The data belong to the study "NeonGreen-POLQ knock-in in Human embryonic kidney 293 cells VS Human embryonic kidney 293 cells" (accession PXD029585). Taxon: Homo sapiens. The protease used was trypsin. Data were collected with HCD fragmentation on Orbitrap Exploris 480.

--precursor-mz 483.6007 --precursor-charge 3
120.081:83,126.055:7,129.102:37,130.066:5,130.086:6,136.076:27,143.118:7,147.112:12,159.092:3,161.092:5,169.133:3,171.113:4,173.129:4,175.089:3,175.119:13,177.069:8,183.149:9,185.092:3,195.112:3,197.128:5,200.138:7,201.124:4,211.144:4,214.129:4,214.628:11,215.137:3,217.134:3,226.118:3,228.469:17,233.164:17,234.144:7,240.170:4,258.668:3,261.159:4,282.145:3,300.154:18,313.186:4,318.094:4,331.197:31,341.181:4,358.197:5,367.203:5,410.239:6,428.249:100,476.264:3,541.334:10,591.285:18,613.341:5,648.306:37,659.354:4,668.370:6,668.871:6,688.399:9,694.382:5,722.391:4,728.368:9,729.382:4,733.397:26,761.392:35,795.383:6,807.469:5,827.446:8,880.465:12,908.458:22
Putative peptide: GRYVDGLFLPPSK
Conf.: firm
Modifications: none; Calculated mass: 1447.7823 Da; Precursor error: -1.4 ppm; Bond coverage: 10 of 12; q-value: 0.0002; Precursor neutral mass: 1447.780 Da; Order not fixed by the main ion series: G1-R2, Y3-V4
Matched peaks: F immonium 120.081, y1-H2O 129.102, y1-NH3 130.086, Y immonium 136.076, internal GL-CO 143.118, y1 147.112, internal GL 171.113, internal LP-CO 183.149, internal PS 185.092, internal PP 195.112, internal LP 211.144, b2 214.129, y4²⁺ 214.628, internal LF-CO 233.164, y2 234.144, internal LF 261.159, internal PPS 282.145, y3-H2O 313.186, y3 331.197, y4-H2O 410.239, y4 428.249, b4 476.264, y5 541.334, b5 591.285, b6 648.306, y6 688.399, a7 733.397, b7 761.392, a8 880.465, b8 908.458